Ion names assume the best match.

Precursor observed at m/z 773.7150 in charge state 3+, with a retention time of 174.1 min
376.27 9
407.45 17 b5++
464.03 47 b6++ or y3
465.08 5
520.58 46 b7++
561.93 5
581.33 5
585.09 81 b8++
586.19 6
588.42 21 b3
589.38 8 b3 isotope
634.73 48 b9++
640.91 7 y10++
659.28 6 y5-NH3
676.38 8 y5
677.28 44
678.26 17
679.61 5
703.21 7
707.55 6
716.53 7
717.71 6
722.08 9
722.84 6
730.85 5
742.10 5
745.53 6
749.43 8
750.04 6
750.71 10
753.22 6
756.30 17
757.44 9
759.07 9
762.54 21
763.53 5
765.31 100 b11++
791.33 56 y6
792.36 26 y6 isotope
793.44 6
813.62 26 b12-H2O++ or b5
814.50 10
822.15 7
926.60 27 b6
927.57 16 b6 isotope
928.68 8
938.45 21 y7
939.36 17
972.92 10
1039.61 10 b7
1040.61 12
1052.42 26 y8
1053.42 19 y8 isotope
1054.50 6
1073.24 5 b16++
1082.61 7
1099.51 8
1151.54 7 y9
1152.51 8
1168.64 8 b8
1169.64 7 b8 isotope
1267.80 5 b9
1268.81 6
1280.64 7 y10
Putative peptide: (tmt)-VMQPQILEVNFN(deam)PDC(cam)ER - uncertain
Observed mass: 2318.123 Da

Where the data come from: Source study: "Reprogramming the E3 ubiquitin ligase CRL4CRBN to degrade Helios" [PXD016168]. The specimen is from Homo sapiens. Sample conditions: run type: fraction series; strain: Jurkat; material: cells; health: T-cell acute lymphoblastic leukemia cell line; time: 4 hours; tmt channels: vehicle (DMSO) x3, ALV1 1 µM, ALV2 1 µM; fraction: 24. Digestion of the proteins employed trypsin. MS2 spectra: CID, acquired on Orbitrap Fusion Lumos. Fragments were measured at unit resolution, so match them within 0.5 m/z.